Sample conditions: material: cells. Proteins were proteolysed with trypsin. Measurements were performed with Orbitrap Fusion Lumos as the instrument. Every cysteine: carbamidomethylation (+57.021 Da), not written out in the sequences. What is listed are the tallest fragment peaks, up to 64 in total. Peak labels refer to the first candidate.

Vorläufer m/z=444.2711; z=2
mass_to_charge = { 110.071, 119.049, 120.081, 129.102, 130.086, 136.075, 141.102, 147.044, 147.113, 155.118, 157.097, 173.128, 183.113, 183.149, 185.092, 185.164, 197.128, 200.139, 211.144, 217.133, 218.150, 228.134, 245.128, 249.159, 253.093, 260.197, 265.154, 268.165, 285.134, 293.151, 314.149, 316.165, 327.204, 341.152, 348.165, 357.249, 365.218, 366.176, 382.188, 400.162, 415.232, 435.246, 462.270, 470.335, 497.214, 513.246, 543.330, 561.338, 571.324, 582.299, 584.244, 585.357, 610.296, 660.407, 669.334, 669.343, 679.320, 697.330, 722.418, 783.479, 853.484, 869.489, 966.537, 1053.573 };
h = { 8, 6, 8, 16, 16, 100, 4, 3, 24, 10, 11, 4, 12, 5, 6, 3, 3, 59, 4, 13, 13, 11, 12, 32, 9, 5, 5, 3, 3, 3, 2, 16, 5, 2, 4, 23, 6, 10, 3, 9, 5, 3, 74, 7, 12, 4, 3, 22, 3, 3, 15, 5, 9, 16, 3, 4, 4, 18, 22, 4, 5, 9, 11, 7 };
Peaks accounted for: 462.270: y4 | 200.139: a2 | 147.113: y1 | 561.338: y5 | 130.086: y1-NH3 | 316.165: int(PFA) | 660.407: y6 | 129.102: y1-H2O | 218.150: y2 | 228.134: b2 | 120.081: Imm-F | 365.218: y3 | 327.204: b3 | 415.232: int(VPFA)
Sequence: NLVVPFAK
How sure: firm
PTMs: none | Calculated monoisotopic mass: 886.5276 Da | Measured neutral mass: 886.528 Da